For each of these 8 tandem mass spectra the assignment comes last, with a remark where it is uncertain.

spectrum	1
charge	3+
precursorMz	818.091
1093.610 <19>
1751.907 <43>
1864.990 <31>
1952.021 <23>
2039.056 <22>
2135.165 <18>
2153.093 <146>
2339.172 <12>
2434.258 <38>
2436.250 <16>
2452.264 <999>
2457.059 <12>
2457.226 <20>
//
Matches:
#1 IWNSSLQSNK[+72.0211]EPVGILTSNHR (very weak)
Labelled peaks: y10+ = 1093.610, y15+ = 1751.907, y16+ = 1864.990, y17+ = 1952.021, y18+ = 2039.056, y19+ = 2153.093, y20+ = 2339.172, prec+ = 2452.264

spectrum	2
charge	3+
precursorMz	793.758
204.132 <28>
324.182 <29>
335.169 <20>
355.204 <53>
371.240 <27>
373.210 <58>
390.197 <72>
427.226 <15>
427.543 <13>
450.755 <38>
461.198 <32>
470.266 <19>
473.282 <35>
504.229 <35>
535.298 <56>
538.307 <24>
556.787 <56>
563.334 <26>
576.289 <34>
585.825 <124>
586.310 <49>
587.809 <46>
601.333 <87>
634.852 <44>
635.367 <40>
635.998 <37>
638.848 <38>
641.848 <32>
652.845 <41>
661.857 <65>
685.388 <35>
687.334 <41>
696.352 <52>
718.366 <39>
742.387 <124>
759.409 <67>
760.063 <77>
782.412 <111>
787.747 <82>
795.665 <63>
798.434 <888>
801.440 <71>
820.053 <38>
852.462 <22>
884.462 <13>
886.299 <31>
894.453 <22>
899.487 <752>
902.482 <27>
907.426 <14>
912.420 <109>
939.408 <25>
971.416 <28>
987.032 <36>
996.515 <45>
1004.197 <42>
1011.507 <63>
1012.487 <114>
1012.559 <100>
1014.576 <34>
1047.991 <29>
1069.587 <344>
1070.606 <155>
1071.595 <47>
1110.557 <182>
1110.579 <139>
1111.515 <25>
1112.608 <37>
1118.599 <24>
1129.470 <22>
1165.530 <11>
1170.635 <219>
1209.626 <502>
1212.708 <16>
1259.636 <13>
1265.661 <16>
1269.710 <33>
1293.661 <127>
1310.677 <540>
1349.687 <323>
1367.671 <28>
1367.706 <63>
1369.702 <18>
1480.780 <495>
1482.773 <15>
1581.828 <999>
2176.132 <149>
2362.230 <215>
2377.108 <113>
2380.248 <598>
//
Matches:
#1 HQPDGK[+86.0368]YVVVTGITPTPLGEGK (weak)
Labelled peaks: y2+ = 204.132, y4+ = 390.197, y8+ = 798.434, y9+ = 899.487, y10+ = 1012.559, y11+ = 1069.587, y11++ = 535.298, y12+ = 1170.635, y12++ = 585.825, y13+ = 1269.710, b7+ = 912.420, b9+ = 1110.557, b10+ = 1209.626, b11+ = 1310.677, b12+ = 1367.706, b13+ = 1480.780, b14+ = 1581.828, b20+ = 2176.132, y21-H2O++ = 1112.608, b11-NH3+ = 1293.661, b12-H2O+ = 1349.687, b14-H2O++ = 782.412, b18-NH3++ = 987.032, prec-H2O+++ = 787.747, int(TGIT) = 373.210

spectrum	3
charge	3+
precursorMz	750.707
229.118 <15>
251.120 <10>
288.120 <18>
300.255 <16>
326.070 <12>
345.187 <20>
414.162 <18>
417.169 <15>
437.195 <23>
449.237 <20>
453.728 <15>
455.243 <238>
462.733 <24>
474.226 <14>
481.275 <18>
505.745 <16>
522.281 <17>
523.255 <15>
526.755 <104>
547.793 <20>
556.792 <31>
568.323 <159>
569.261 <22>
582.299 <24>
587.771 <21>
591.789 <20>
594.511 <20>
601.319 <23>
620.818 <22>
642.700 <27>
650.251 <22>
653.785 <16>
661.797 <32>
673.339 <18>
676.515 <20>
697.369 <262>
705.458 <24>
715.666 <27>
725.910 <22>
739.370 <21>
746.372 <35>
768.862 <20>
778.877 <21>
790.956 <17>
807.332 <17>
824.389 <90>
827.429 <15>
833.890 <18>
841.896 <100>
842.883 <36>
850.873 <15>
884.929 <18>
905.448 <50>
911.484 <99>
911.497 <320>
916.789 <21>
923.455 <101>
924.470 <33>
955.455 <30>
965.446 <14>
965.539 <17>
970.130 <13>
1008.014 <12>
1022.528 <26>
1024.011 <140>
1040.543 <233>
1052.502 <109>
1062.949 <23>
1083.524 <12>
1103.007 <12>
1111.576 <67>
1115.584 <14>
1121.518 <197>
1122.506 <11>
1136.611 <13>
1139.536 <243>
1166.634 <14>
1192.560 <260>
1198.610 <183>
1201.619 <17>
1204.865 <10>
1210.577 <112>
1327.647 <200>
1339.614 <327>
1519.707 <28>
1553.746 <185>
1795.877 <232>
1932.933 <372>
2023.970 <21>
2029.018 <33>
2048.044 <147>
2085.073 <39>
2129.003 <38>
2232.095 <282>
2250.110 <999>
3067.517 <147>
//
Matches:
#1 NIIHGSDSVESAEK[+86.0368]EIHLW (strong)
Order not fixed by the main ion series: N1-I3, H4-S8, L18-W19
Labelled peaks: y3+ = 455.243, y4+ = 568.323, y5+ = 697.369, y6+ = 911.497, y7+ = 1040.543, y8+ = 1111.576, y9+ = 1198.610, y10+ = 1327.647, y16++ = 955.455, b8+ = 824.389, b9+ = 923.455, b10+ = 1052.502, b10++ = 526.755, b11+ = 1139.536, b12+ = 1210.577, b13+ = 1339.614, b14+ = 1553.746, b15++ = 841.896, b16+ = 1795.877, b17+ = 1932.933, y7-H2O+ = 1022.528, b9-H2O+ = 905.448, b11-H2O+ = 1121.518, b11-NH3+ = 1122.506, b12-H2O+ = 1192.560, b13-NH3++ = 661.797, b14-NH3++ = 768.862, prec+ = 2250.110, int(VE) = 229.118, int(ESA) = 288.120

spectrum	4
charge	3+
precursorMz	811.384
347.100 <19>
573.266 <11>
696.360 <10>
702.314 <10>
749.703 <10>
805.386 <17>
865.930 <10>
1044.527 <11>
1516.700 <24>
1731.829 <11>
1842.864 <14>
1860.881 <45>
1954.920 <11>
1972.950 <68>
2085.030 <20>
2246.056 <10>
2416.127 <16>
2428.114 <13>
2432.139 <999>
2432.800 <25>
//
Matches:
#1 DAC[+57.0215]IIEK[+86.0368]GEEHC[+57.0215]GHLIEAHK (weak)
Labelled peaks: y13+ = 1516.700, y14++ = 865.930, y16+ = 1972.950, y18+ = 2246.056, b3+ = 347.100, b5+ = 573.266, b6+ = 702.314, y15-NH3+ = 1842.864, y16-H2O+ = 1954.920, prec-H2O+++ = 805.386, prec+ = 2432.139

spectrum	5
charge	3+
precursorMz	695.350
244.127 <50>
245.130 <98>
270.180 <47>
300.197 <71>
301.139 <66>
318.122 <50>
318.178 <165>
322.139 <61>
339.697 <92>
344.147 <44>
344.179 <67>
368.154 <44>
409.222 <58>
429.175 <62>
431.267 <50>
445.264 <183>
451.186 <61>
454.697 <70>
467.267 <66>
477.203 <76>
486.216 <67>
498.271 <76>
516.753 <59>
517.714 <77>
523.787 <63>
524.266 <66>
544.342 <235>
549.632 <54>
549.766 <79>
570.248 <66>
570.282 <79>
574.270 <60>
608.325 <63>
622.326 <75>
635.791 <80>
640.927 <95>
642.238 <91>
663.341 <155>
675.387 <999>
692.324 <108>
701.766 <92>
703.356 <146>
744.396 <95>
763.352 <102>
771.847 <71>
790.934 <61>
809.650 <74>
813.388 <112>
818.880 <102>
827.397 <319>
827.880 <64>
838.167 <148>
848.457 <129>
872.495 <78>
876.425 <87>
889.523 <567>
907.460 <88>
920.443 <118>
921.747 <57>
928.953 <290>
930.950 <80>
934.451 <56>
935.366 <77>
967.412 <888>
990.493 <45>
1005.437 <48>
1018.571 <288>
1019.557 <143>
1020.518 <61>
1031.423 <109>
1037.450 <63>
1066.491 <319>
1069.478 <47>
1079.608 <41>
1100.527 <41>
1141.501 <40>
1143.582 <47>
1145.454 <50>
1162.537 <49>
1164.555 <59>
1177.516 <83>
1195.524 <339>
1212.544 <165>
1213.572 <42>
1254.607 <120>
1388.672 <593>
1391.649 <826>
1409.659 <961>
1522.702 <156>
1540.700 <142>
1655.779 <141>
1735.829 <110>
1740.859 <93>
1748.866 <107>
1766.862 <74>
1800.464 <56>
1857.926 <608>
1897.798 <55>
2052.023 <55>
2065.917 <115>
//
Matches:
#1 NIEEHASADVEK[+86.0368]MILGNK (strong)
Order not fixed by the main ion series: N1-I2, H5-D9, G16-K18
Labelled peaks: y3+ = 318.178, y4+ = 431.267, y5+ = 544.342, y6+ = 675.387, y7+ = 889.523, y7++ = 445.264, y8+ = 1018.571, y16++ = 928.953, b4+ = 486.216, b9+ = 967.412, b10+ = 1066.491, b11+ = 1195.524, b12+ = 1409.659, b13+ = 1540.700, b14++ = 827.397, b15+ = 1766.862, y2-NH3+ = 244.127, y7-NH3+ = 872.495, y10-NH3++ = 608.325, y16-NH3++ = 920.443, b11-H2O+ = 1177.516, b12-H2O+ = 1391.649, b13-H2O+ = 1522.702, b14-NH3++ = 818.880, b15-H2O+ = 1748.866, int(MI) = 245.130, int(DVE) = 344.147

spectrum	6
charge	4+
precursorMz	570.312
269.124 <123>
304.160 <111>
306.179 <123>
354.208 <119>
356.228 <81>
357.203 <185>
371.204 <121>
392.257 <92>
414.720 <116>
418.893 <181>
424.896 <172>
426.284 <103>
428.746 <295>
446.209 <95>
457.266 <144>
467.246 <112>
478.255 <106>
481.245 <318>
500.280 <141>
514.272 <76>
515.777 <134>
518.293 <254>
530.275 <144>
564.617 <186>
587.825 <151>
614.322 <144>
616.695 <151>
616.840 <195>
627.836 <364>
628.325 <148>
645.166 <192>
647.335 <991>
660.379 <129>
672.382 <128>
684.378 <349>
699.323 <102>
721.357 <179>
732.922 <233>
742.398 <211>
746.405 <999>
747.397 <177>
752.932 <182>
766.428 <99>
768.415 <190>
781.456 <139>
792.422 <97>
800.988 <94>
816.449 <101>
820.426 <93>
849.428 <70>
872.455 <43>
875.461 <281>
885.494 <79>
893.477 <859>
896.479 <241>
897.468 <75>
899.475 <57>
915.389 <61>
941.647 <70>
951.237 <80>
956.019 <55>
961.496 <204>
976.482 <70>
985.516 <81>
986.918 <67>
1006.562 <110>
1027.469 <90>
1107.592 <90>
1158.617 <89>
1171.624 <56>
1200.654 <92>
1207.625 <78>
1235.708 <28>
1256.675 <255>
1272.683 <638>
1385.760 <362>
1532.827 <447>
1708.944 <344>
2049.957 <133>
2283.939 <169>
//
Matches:
#1 KHSQFIGYPITLFVEK[+86.0368]ER (strong)
Order not fixed by the main ion series: K1-Q4, G7-Y8, P9-I10, E17-R18
Labelled peaks: y2+ = 304.160, y3+ = 518.293, y4+ = 647.335, y5+ = 746.405, y6+ = 893.477, y7+ = 1006.562, y8+ = 1107.592, b4+ = 481.245, b5+ = 628.325, b6++ = 371.204, b8+ = 961.496, b10+ = 1171.624, b11+ = 1272.683, b11+++ = 424.896, b12+ = 1385.760, b13+ = 1532.827, b14++ = 816.449, y3-H2O+ = 500.280, y6-H2O+ = 875.461, b11-H2O++ = 627.836, b12-H2O++ = 684.378, b15-NH3++ = 872.455

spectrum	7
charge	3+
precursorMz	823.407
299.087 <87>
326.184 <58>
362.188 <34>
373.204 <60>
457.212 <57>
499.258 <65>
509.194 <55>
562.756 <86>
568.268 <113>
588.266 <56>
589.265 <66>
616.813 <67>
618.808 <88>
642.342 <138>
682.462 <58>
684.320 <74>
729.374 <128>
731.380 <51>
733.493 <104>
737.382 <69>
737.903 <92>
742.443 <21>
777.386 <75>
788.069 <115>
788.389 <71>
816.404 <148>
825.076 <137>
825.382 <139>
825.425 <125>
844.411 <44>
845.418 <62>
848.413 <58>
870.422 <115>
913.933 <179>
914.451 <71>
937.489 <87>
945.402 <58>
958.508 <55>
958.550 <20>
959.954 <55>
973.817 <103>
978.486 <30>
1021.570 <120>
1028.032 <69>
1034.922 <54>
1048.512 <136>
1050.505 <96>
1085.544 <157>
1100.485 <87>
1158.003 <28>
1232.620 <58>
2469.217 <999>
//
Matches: none found

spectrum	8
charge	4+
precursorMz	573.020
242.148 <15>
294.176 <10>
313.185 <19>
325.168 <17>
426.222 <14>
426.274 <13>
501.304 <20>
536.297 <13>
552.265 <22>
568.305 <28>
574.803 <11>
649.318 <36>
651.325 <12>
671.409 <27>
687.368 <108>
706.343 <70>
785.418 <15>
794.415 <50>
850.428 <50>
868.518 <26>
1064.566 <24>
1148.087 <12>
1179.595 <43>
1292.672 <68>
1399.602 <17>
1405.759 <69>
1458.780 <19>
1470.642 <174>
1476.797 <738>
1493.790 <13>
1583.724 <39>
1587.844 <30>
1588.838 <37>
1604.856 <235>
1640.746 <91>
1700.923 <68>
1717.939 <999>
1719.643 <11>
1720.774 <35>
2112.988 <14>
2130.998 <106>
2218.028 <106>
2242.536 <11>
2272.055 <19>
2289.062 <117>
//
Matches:
#1 ASFNHFDK[+86.0368]DHGGALGPEEFK (very weak)
Labelled peaks: y2+ = 294.176, y4+ = 552.265, y5+ = 649.318, y5++ = 325.168, y6+ = 706.343, y18+ = 2130.998, y19+ = 2218.028, b12+ = 1399.602, b13+ = 1470.642, b14+ = 1583.724, b15+ = 1640.746, y18-H2O+ = 2112.988, b16-NH3+ = 1720.774, prec+ = 2289.062, int(GAL) = 242.148

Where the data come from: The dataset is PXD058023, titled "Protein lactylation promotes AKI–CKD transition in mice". The sample is from Mus musculus. The digestion used trypsin. Mass spectrometer used: timsTOF Pro. Fragment m/z values are singly charged equivalents where a charge could be assigned, and as recorded otherwise.